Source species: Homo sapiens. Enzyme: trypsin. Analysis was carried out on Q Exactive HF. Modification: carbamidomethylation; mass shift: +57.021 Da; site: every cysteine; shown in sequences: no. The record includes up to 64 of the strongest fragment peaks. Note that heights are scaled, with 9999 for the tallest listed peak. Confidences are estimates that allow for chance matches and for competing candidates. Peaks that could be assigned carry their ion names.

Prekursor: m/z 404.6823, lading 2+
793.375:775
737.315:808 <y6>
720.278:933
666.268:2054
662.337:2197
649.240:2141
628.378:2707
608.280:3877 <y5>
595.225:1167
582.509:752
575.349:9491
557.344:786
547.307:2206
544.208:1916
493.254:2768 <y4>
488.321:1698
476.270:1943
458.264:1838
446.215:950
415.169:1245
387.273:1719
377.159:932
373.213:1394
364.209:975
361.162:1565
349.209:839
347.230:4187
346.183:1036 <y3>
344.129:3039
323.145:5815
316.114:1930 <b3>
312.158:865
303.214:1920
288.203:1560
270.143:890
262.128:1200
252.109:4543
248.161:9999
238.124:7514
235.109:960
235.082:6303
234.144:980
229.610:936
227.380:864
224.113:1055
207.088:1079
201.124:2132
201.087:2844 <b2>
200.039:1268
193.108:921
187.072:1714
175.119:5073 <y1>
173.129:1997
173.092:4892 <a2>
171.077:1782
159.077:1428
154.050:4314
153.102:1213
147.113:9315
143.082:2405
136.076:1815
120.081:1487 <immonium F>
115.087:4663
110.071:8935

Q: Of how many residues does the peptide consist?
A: 7 amino acid residues.

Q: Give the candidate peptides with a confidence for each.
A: AEDFGNR, probability 0.98
Probable second peptide in the scan: ANHPMDAEVTK (3+), giving y1 147.113, y2 248.161, b3 323.145, y3 347.230, y4 476.270, y5 547.307, y6 662.337, b6 666.268, y7 793.375